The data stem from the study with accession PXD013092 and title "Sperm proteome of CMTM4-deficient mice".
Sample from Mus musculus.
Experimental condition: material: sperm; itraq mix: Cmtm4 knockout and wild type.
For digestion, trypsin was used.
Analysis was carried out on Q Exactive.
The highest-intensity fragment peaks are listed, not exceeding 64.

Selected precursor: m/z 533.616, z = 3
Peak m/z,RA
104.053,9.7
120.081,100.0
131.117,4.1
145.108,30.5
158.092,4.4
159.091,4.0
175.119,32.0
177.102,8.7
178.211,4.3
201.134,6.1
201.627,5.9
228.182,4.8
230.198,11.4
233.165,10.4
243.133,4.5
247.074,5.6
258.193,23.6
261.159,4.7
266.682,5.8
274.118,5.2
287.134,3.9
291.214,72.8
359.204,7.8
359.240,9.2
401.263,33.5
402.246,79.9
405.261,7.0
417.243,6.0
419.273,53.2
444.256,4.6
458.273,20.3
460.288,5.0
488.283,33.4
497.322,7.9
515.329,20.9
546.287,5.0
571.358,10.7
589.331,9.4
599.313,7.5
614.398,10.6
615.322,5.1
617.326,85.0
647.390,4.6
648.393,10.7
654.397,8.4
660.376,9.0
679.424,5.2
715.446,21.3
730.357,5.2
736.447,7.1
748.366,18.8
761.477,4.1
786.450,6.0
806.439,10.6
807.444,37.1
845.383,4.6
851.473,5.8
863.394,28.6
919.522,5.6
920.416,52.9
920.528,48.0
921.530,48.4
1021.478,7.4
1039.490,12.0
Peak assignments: {"y1 +K(itraq4)": 291.214, "y2 +Q": 419.273, "y3++ +L": 266.682, "y4 +F": 679.424, "y5 +G": 736.447, "y6 +D": 851.473, "b1 +(itraq4)-I": 258.193, "b2 +T": 359.240, "b3 +E": 488.283, "b4 +E": 617.326, "b5 +M": 748.366, "b6 +D": 863.394, "b7 +G": 920.416, "y2-H2O": 401.263, "y2-NH3": 402.246, "y2-NH3++": 201.627, "y3-NH3": 515.329, "b4-H2O": 599.313, "b5-H2O": 730.357, "b6-H2O": 845.383, "a1": 230.198, "a3": 460.288, "a4": 589.331, "internal-FL-CO": 233.165, "internal-MD": 247.074, "internal-FL": 261.159, "immonium M": 104.053, "immonium F": 120.081, "whole tag": 145.108}
ID: (itraq4)-ITEEMDGFLQK(itraq4)
How sure: confident
Monoisotopic mass: 1597.8265 Da | Matched intensity: 65% | Backbone bonds with an ion: 10 of 10 | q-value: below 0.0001 | Protein match: Phosphomannomutase 2 (Pmm2, Q9Z2M7) | Protein positions: 20-30 | Species: Mus musculus | Precursor neutral mass: 1597.826 Da | Residues the ladder does not order: none